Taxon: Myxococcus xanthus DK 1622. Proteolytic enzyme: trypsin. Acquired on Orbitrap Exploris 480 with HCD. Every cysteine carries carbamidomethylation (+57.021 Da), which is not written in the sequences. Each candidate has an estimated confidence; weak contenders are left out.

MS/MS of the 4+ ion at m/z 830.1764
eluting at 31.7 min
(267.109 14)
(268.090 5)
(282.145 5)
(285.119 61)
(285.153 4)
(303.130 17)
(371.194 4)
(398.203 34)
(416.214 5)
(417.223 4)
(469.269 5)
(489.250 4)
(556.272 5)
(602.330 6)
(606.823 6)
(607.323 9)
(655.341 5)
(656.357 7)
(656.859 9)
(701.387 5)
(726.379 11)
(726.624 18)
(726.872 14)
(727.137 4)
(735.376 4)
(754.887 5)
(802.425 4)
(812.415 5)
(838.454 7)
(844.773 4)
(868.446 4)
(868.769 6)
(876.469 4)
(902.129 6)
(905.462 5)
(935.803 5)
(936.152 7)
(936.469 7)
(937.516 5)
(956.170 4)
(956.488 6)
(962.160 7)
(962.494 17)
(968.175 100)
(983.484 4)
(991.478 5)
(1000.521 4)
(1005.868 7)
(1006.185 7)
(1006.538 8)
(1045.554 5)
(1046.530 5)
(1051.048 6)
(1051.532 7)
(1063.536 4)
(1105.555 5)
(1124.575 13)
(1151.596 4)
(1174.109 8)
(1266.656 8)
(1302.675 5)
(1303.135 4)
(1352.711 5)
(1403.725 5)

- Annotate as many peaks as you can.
  285.119 (b_3-18); 303.130 (b_3); 371.194 (internal PTTA); 398.203 (b_4-18); 416.214 (b_4); 469.269 (y_8(2+)); 489.250 (y_4); 602.330 (y_5); 701.387 (y_6); 726.379 (y_13(2+)); 754.887 (y_14(2+)); 812.415 (y_15(2+)); 838.454 (y_7); 844.773 (y_23(3+)); 868.446 (y_24(3+)); 876.469 (y_16(2+)); 902.129 (y_25(3+)); 905.462 (b_17(2+)); 935.803 (y_26(3+)); 937.516 (y_8); 968.175 (y_27(3+)); 1000.521 (y_18(2+)); 1005.868 (y_28(3+)); 1051.048 (y_19(2+)); 1124.575 (y_20(2+)); 1174.109 (y_21(2+)); 1266.656 (y_23(2+)); 1352.711 (y_25(2+))

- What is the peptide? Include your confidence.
  NSTIPTTAGQVFTTFKDGQTGLDVHVLQGER 99%

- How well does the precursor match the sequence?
  +2.3 ppm, based on a calculated m/z of 830.1745.

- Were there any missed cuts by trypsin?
  It contains 1, located after K16.

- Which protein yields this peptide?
  Chaperone protein HscA homolog (hscA, Q1D2G2), residues 411 to 441.